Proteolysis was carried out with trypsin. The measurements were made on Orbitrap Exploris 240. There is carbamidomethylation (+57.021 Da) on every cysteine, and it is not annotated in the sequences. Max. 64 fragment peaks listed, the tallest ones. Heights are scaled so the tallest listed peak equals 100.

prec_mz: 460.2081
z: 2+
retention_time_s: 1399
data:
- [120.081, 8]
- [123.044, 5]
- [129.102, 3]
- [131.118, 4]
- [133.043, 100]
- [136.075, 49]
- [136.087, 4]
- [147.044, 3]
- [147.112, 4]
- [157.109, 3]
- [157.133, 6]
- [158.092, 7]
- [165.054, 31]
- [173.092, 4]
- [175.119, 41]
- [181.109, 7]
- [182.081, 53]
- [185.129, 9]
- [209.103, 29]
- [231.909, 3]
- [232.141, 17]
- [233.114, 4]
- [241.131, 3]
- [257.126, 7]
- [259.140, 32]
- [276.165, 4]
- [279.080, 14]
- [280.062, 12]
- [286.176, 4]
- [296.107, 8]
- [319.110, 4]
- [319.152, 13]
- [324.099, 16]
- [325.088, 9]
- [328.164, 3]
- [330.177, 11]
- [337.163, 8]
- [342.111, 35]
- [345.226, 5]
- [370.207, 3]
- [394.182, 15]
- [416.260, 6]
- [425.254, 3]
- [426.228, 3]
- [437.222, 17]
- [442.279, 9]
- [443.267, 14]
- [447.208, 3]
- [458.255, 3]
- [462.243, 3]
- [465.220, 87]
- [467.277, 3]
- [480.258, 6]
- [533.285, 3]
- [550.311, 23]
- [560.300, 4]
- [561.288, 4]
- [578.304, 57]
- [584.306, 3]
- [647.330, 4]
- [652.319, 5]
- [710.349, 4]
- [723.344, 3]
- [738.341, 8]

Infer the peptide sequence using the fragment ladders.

Charge 2+ and m/z 460.2081 put the neutral mass of the precursor at 918.402 Da.

Reading the b ions from the N-terminus, with a proton (1.007) as the start:
b2 209.103: +208.096 = a gap that may be A + H (this step gives no order)
b3 337.163: +128.060 = Q
b4 394.182: +57.019 = G
b5 465.220: +71.038 = A
b6 578.304: +113.084 = L/I
b7 738.341: +160.037 = C(+57.02)
From the last b ion up to MH+ less water: 163.06 = Y

Reading, N- to C-terminus: [gap 208.096]QGALCY (unresolved stretches are given as masses). Each L may be isoleucine.

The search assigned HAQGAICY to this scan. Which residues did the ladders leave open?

HA weighs 208.096, for the gap of 208.096.
Calculated mass 918.402 Da; observed 918.402 Da.

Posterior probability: 0.99
Annotation: imm C(cam) = 133.04 | b5 = 465.22 | b6 = 578.30 | y1 = 182.08 | imm Y = 136.08 | y2 = 342.11 | b2 = 209.10 | a6 = 550.31 | a5 = 437.22 | y2-H2O = 324.10 | b4 = 394.18 | b3-H2O = 319.15 | int AI = 185.13 | b7 = 738.34 | b3 = 337.16 | a2 = 181.11 | int AQG = 257.13 | int AI-CO = 157.13 | b5++ = 233.11 | b5-H2O = 447.21 | int QGAI = 370.21